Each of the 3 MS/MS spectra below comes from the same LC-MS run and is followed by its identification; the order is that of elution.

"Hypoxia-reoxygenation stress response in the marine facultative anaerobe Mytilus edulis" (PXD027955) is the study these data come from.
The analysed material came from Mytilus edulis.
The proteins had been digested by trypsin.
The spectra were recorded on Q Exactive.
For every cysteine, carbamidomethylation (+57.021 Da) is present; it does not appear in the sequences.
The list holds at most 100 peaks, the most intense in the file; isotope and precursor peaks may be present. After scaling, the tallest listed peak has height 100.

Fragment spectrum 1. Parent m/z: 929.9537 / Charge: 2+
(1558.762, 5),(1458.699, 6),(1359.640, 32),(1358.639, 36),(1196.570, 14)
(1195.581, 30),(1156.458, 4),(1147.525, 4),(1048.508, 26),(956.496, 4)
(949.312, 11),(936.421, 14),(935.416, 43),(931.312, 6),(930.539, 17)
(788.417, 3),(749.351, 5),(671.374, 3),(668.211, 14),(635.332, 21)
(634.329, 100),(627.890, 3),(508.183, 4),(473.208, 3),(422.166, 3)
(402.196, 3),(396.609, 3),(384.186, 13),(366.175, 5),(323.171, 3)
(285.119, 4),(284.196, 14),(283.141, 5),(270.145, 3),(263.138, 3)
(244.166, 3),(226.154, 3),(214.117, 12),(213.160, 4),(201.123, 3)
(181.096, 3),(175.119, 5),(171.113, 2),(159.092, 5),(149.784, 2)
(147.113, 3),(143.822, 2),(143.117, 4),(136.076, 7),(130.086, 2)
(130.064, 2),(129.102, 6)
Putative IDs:
  VNSTVYFIGEDPTFGGR (0.99)
Error: +1.7 ppm | Source protein: protein kinase C (MEDL_68770, A0A8S3VQ86)
Peak labels: 175.119 y1; 634.329 y6; 749.351 y7; 935.416 y9; 1048.508 y10; 1195.581 y11; 1358.639 y12; 1558.762 y14; 214.117 b2; 402.196 b4; 283.141 b3-18; 384.186 b4-18; 143.117 internal-IG-28; 171.113 internal-IG; 201.123 internal-TV; 263.138 internal-VY; 136.076 immonium Y; 635.332 y6 isotope; 936.421 y9 isotope; 1359.640 y12 isotope

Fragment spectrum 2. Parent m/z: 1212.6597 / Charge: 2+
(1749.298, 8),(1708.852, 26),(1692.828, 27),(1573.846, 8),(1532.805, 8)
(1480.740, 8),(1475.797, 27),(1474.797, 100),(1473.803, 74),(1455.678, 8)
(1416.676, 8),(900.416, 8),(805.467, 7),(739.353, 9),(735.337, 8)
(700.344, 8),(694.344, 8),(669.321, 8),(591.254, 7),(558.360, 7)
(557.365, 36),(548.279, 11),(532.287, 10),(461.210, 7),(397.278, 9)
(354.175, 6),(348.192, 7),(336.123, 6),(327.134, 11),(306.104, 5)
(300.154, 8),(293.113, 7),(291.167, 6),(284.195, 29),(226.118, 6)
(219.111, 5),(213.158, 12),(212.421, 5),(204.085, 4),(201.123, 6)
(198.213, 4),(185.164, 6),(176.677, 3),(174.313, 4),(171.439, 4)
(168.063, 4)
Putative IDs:
  VIALYYEVPASLANDTFPVTLK (0.90)
Error: +2.5 ppm
Peak labels: 557.365 y5; 805.467 y7; 1473.803 y14; 213.158 b2; 284.195 b3; 397.278 b4; 185.164 a2; 348.192 internal-ALY; 1474.797 y14 isotope; 1475.797 y14 2nd isotope

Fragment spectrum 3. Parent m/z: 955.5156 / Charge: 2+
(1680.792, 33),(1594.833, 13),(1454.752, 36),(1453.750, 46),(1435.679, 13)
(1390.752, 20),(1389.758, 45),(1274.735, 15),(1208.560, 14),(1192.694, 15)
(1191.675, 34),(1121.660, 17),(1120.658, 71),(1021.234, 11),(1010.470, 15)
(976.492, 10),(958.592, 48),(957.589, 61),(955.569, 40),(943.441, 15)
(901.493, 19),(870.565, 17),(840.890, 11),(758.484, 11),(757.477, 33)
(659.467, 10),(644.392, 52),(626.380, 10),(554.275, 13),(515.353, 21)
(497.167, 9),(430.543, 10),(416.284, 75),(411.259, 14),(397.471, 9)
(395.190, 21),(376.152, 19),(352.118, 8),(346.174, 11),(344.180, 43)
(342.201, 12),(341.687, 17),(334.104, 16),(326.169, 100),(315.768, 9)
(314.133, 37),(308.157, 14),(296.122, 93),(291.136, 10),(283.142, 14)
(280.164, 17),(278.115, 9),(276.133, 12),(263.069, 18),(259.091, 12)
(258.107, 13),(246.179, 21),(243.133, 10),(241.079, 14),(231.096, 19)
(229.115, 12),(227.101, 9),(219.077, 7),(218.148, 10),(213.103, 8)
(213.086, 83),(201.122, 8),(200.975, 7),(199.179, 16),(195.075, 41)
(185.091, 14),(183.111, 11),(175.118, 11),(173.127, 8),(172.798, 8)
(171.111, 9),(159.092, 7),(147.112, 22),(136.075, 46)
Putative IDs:
  ETLIDM[Oxidation]AYSLIEVGLVK (0.99)
Error: +2.5 ppm | Source protein: NAD-dependent epimerase/dehydratase domain-containing protein (MEDL_32712, A0A8S3SEA7)
Peak labels: 147.112 y1; 246.179 y2; 416.284 y4; 515.353 y5; 644.392 y6; 757.477 y7; 870.565 y8; 957.589 y9; 1120.658 y10; 1191.675 y11; 1453.750 y13; 231.096 b2; 344.180 b3; 626.380 y6-18; 1274.735 y12-64; 1389.758 y13-64; 213.086 b2-18; 326.169 b3-18; 554.275 b5-18; 171.111 internal-GL; 173.127 internal-SL-28; 183.111 internal-SL-18; 201.122 internal-SL; 219.077 internal-M[Oxidation]A; 229.115 internal-ID; 243.133 internal-IE; 263.069 internal-DM[Oxidation]; 334.104 internal-DM[Oxidation]A; 342.201 internal-LID; 376.152 internal-IDM[Oxidation]; 497.167 internal-DM[Oxidation]AY; 136.075 immonium Y; 758.484 y7 isotope; 958.592 y9 isotope; 1121.660 y10 isotope; 1390.752 y13-64 isotope; 1454.752 y13 isotope